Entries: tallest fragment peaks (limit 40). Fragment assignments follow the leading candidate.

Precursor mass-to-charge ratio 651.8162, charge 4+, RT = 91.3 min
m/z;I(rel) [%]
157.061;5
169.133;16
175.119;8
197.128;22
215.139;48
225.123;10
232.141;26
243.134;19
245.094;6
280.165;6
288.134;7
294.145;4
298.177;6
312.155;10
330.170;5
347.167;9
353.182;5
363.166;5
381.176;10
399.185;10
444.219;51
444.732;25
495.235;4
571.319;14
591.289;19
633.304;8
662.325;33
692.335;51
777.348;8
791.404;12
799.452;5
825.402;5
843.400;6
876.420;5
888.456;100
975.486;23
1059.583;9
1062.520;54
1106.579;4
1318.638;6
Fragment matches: 175.119 y1+ +R | 662.325 y5+ | 777.348 y6+ +D | 876.420 y7+ +V | 843.400 b8+ | 288.134 b3-H2O+
Match: GTFAHLSELHC[+57.0215]D[-18.0106]KLHVDPENFR
Match confidence: 30%
Neutral mass: 2603.236 Da

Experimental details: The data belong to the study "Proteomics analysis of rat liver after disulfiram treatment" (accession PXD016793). The sample under study is from Rattus norvegicus. Experimental condition: strain: Sprague-Dawley; material: liver; treatment: none (standard diet alone); dose: 0 mg/kg body weight; medium: standard diet; time: 12 weeks. Protease for the digest: trypsin. Data were collected with HCD fragmentation on Q Exactive.